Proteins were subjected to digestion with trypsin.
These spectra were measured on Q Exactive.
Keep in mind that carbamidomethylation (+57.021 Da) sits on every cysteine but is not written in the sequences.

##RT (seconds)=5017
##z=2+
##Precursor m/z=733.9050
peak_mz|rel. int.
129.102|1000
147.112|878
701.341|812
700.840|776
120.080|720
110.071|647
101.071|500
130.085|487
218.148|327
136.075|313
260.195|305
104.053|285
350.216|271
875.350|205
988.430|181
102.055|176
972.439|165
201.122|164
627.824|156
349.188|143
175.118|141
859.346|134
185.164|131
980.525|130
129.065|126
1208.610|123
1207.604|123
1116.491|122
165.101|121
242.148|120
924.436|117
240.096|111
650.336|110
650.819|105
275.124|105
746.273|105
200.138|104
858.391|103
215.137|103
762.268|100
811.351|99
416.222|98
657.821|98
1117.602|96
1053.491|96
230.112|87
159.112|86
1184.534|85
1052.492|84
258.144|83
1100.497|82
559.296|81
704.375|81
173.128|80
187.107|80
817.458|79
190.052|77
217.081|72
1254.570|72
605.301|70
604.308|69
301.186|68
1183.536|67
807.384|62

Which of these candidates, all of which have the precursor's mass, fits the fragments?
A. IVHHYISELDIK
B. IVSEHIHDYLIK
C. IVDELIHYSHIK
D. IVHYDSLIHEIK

(A)

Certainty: 99%
Matched peaks: 147.112 -> y1, 260.195 -> y2, 704.375 -> y6, 817.458 -> y7, 980.525 -> y8, 559.296 -> y9^2, 627.824 -> y10^2, 350.216 -> b3, 650.336 -> b5, 1207.604 -> b10, 604.308 -> b10^2, 129.102 -> y1-H2O, 130.085 -> y1-NH3, 185.164 -> a2, 102.055 -> E immonium, 110.071 -> H immonium, 136.075 -> Y immonium, 1208.610 -> b10 isotope